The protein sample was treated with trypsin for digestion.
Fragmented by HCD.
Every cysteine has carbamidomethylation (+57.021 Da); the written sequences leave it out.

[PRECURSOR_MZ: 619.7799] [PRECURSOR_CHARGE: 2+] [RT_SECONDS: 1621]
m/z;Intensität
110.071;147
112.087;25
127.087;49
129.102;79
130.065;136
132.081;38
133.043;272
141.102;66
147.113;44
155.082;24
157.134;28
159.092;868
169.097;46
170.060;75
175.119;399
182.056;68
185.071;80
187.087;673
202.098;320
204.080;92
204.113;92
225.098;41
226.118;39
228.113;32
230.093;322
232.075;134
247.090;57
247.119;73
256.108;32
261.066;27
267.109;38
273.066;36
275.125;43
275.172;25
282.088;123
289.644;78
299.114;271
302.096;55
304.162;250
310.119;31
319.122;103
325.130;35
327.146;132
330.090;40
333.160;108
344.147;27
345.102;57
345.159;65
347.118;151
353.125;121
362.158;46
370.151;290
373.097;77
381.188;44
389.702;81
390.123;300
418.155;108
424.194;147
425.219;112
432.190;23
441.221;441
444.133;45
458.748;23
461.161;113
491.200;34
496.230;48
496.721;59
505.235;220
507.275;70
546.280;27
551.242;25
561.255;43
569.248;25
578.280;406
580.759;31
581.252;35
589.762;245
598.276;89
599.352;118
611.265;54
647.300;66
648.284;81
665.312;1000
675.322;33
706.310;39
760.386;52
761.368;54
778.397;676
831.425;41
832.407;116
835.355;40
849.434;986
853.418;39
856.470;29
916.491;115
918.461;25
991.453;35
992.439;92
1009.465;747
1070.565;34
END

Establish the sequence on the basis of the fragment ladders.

Precursor at m/z 619.7799 and 2+, hence neutral mass 1237.545 Da.

y series, reading in from the C-terminus, initial value water plus a proton (19.018):
y1 175.119: +156.101 = R
y2 304.162: +129.043 = E
y3 441.221: +137.059 = H
y4 578.280: +137.059 = H
y5 665.312: +87.032 = S
y6 778.397: +113.085 = L/I
y7 849.434: +71.037 = A
y8 1009.465: +160.031 = C(+57.02)
Delta mass, final y ion to intact peptide (MH+): 229.09 = tentatively D + N, or Q + T, order unknown

b series, reading in from the N-terminus, initial value a proton (1.007):
b 230.093: +229.086 = tentatively D + N, order unknown
b 390.123: +160.030 = C(+57.02)
b 461.161: +71.038 = A

Reading, N- to C-terminus: <229.086>CALSHHER (unresolved stretches are given as masses). L is written for L/I.

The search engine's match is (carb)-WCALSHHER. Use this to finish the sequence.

- (carb)-W: calculated 229.085, observed 229.086
Its calculated mass is 1237.541 Da, and the precursor gives 1237.545.

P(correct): 0.99
Fragment matches:
- imm(H), 110.071
- imm(R-NH3), 112.087
- imm(C(cam)), 133.043
- imm(W), 159.092
- y1, 175.119
- a1, 202.098
- internal CA-CO, 204.080
- internal SH, 225.098
- b1, 230.093
- internal CA, 232.075
- internal HE, 267.109
- internal HH, 275.125
- y4 2+, 289.644
- y2, 304.162
- y5 2+, 333.160
- internal SHH-H2O, 344.147
- internal CAL, 345.159
- internal SHH, 362.158
- y6-NH3 2+, 381.188
- y6 2+, 389.702
- b2, 390.123
- y3-NH3, 424.194
- y7 2+, 425.219
- internal CALS, 432.190
- y3, 441.221
- b3, 461.161
- internal SHHE, 491.200
- y8-H2O 2+, 496.230
- y8-NH3 2+, 496.721
- y8 2+, 505.235
- y4-NH3, 561.255
- y4, 578.280
- prec-NH3 2+, 611.265
- y5-H2O, 647.300
- y5-NH3, 648.284
- y5, 665.312
- y6-H2O, 760.386
- y6-NH3, 761.368
- y6, 778.397
- y7-H2O, 831.425
- y7-NH3, 832.407
- y7, 849.434
- y8-H2O, 991.453
- y8-NH3, 992.439
- y8, 1009.465